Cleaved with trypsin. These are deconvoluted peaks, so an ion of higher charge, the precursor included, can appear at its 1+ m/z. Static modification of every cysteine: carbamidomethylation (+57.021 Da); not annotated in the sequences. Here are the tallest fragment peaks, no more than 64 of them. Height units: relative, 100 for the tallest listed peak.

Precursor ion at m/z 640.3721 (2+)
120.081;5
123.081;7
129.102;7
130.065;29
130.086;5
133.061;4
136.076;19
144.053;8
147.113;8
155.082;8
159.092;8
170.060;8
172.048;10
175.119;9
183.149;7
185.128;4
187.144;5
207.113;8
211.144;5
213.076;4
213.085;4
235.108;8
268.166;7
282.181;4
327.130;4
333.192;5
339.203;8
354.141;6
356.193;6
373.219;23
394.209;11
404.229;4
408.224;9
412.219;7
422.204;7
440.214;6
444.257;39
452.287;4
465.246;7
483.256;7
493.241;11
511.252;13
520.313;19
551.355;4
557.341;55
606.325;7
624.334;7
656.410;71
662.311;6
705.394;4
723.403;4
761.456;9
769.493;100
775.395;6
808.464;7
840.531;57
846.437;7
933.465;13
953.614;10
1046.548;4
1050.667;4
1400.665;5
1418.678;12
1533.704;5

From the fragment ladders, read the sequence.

The 2+ precursor ion, m/z 640.3721, has neutral mass 1278.730 Da.

y series, read from the C-terminus, beginning at water plus a proton (19.018):
y1 175.119: +156.101 = R
y3 373.219: +198.100 = possibly P + T (order not shown)
y4 444.257: +71.038 = A
y5 557.341: +113.084 = L/I
y6 656.410: +99.069 = V
y7 769.493: +113.083 = L/I
y8 840.531: +71.038 = A
y9 953.614: +113.083 = L/I
y10 1050.667: +97.053 = P
From the last y ion to the whole peptide (MH+): 229.07 = possibly D + N (order not shown)

The b series goes from the N-terminus, and its starting value is a proton (1.007):
b ion 327.130: +326.123 = a mass that would fit Y + Y
b ion 440.214: +113.084 = L/I
b ion 511.252: +71.038 = A
b ion 624.334: +113.082 = L/I
b ion 723.403: +99.069 = V

Result: (229.07 Da)PLALVLA(198.100 Da)R, incomplete where a mass is shown. Read L as L or I.

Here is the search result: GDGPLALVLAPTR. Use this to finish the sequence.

GDG accounts for the 229.07 gap (calc. 229.070).
PT accounts for the 198.100 gap (calc. 198.100).
Whole peptide: calculated 1278.730 Da, measured 1278.730.

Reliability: 99%
Peaks accounted for:
769.49 y7
656.41 y6
840.53 y8
557.34 y5
444.26 y4
373.22 y3
511.25 b6
493.24 b6-H2O
953.61 y9
175.12 y1
339.20 int(GPLA)
155.08 int(GP)
606.33 b7-H2O
268.17 int(GPL)
483.26 a6
624.33 b7
412.22 a5
183.15 int(PL-CO)
422.20 b5-H2O
356.19 y3-NH3
440.21 b5
211.14 int(PL)
327.13 b4
1050.67 y10
282.18 int(PLA)
185.13 int(LA)
723.40 b8
705.39 b8-H2O